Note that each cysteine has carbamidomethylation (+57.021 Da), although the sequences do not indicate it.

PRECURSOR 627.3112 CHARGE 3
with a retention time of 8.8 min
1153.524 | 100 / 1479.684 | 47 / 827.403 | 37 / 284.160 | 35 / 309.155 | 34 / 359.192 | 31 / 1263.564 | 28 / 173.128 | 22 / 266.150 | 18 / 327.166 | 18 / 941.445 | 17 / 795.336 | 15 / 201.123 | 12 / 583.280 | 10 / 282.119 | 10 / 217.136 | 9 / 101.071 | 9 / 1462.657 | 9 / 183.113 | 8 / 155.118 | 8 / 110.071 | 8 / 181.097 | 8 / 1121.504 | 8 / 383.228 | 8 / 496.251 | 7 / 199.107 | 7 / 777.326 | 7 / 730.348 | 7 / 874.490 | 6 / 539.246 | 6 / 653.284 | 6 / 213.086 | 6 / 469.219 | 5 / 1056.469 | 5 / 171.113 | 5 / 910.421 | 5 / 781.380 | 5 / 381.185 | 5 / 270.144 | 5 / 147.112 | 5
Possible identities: {"ISTVPTQPDNPFSHPDK": "near certain, 99%"}
Mods: none | Calculated monoisotopic mass: 1878.9112 Da | Share of listed intensity explained: 83% | Bonds covered: 11 of 16 | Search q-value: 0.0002 | Neutral mass: 1878.912 Da | Order not shown by the fragments: I1-S2, T3-V4, P5-Q7, P15-D16
Peak annotations: 1153.524 is y10; 1479.684 is y13; 827.403 is y7; 284.160 is b3-H2O; 309.155 is int. PTQ-H2O; 359.192 is y3; 1263.564 is y11-H2O; 173.128 is a2; 327.166 is int. PTQ; 941.445 is y8; 201.123 is b2; 583.280 is y5; 101.071 is imm Q; 1462.657 is y13-NH3; 183.113 is b2-H2O; 110.071 is imm H; 181.097 is int. PT-H2O; 383.228 is b4-H2O; 496.251 is y4; 199.107 is int. PT; 730.348 is y6; 539.246 is int. PTQPD; 653.284 is int. PTQPDN; 213.086 is int. PD; 469.219 is int. PFSH; 1056.469 is y9; 171.113 is int. PT-CO; 147.112 is y1

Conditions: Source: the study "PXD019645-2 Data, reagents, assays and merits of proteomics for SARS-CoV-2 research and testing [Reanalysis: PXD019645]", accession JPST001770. Digestion was done with trypsin. The measurements were made on Orbitrap Fusion Lumos.